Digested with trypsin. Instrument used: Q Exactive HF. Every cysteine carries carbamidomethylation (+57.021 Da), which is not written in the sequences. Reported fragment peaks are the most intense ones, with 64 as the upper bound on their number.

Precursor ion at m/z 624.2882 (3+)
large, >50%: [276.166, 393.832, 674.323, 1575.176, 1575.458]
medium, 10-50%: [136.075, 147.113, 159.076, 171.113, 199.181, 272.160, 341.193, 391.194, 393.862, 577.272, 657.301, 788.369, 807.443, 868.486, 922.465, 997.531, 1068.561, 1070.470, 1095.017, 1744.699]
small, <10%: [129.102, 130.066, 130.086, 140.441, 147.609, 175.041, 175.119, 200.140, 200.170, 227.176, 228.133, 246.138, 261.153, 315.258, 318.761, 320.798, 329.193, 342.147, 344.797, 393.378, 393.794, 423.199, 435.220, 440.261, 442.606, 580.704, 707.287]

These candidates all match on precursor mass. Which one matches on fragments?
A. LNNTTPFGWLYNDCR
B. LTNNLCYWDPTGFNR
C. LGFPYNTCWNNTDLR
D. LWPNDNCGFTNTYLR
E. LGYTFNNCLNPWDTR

E: LGYTFNNCLNPWDTR. b and y ions with a match: 2 for A, 1 for B, 2 for C, 1 for D and 8 for E.

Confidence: very strong, 99%
Peaks accounted for:
136.075  Imm-Y
171.113  b2+
175.119  y1+
276.166  y2+
391.194  y3+
435.220  b4+
577.272  y4+
657.301  y5-NH3+
674.323  y5+
788.369  y6+